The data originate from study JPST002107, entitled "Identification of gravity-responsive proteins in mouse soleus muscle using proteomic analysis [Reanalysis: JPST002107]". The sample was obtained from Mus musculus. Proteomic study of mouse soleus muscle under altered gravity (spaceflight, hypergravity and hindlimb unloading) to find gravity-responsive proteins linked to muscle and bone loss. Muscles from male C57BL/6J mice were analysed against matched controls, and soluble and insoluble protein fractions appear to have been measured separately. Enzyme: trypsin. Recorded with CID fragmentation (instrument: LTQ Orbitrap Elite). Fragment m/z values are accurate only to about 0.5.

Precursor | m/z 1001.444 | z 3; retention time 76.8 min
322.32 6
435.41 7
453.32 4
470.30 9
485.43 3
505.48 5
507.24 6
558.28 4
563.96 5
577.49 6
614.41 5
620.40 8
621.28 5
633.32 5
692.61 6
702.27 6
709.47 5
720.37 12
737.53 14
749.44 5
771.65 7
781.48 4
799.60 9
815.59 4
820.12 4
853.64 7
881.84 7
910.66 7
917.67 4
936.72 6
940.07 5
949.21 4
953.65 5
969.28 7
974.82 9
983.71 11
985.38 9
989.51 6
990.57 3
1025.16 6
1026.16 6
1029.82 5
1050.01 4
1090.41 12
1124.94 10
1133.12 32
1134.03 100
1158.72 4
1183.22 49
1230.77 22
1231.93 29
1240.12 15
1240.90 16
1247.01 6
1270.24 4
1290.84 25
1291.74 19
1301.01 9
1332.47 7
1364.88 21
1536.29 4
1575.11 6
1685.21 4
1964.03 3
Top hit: C(cam)NFTDVSEC(cam)QYTVTGLSPGDRYEFR as its M+1 isotope
ID confidence: 0.80
Alternative assignments: nothing close
Observed mass: 3001.310 Da (M+1 peak)
Identified fragments: 322.32 (y2), 563.96 (y9^2), 614.41 (y4), 620.40 (y10^2 or b5-18), 720.37 (b6-17), 737.53 (b6), 799.60 (y14^2), 853.64 (b14^2), 881.84 (b15^2), 1025.16 (y17^2), 1050.01 (b19-18^2), 1133.12 (y19^2), 1240.12 (y21^2), 1290.84 (y22^2)